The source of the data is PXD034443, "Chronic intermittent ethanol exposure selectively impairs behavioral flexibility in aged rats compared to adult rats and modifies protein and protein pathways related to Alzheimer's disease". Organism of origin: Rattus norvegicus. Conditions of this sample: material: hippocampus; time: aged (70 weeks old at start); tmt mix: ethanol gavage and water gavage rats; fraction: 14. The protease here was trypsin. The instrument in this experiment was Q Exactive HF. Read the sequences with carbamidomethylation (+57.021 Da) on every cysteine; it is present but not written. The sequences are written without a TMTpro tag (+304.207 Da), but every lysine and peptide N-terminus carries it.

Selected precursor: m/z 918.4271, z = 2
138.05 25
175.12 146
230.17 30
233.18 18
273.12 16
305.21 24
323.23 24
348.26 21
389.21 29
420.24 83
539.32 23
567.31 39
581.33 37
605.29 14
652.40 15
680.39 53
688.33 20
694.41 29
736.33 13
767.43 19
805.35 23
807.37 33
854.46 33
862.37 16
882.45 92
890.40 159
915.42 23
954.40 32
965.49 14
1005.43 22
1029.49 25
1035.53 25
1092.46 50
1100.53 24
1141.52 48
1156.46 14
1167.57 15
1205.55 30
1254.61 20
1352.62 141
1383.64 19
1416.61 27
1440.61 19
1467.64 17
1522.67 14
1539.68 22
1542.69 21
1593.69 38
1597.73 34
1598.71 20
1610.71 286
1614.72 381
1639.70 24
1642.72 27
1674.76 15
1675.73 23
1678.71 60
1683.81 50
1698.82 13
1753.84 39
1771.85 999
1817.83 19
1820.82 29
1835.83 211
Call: DFLSDM[+15.9949]AMSEVDR
Conf.: confident, 99%
PTMs: oxidation on M6
Precursor mass error: -0.3 ppm
Bonds covered: 10 of 12
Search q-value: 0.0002
Source protein: Ras/Rap GTPase-activating protein SynGAP (Syngap1, Q9QUH6)
Position in protein: 463-475
Protein's organism: Rattus norvegicus
Fragment matches:
138.05 25 unknown
175.12 146 y1
230.17 30 unknown
233.18 18 unknown
273.12 16 y2-NH3
305.21 24 intact tag
323.23 24 unknown
348.26 21 unknown
389.21 29 y3
420.24 83 b1
539.32 23 a2
567.31 39 b2
581.33 37 unknown
605.29 14 y5
652.40 15 a3
680.39 53 b3
688.33 20 unknown
694.41 29 unknown
736.33 13 y6
767.43 19 b4
805.35 23 unknown
807.37 33 y7
854.46 33 a5
862.37 16 unknown
882.45 92 b5
890.40 159 y8-CH4SO
915.42 23 unknown
954.40 32 y8
965.49 14 b6-CH4SO
1005.43 22 y9-CH4SO
1029.49 25 b6
1035.53 25 unknown
1092.46 50 y10-CH4SO
1100.53 24 b7
1141.52 48 unknown
1156.46 14 y10
1167.57 15 b8-CH4SO
1205.55 30 y11-CH4SO
1254.61 20 b9-CH4SO
1352.62 141 y12-CH4SO
1383.64 19 b10-CH4SO
1416.61 27 y12
1440.61 19 unknown
1467.64 17 unknown
1522.67 14 unknown
1539.68 22 unknown
1542.69 21 unknown
1593.69 38 unknown
1597.73 34 b12-CH4SO
1598.71 20 unknown
1610.71 286 unknown
1614.72 381 unknown
1639.70 24 unknown
1642.72 27 unknown
1674.76 15 unknown
1675.73 23 unknown
1678.71 60 unknown
1683.81 50 unknown
1698.82 13 unknown
1753.84 39 unknown
1771.85 999 unknown
1817.83 19 unknown
1820.82 29 unknown
1835.83 211 unknown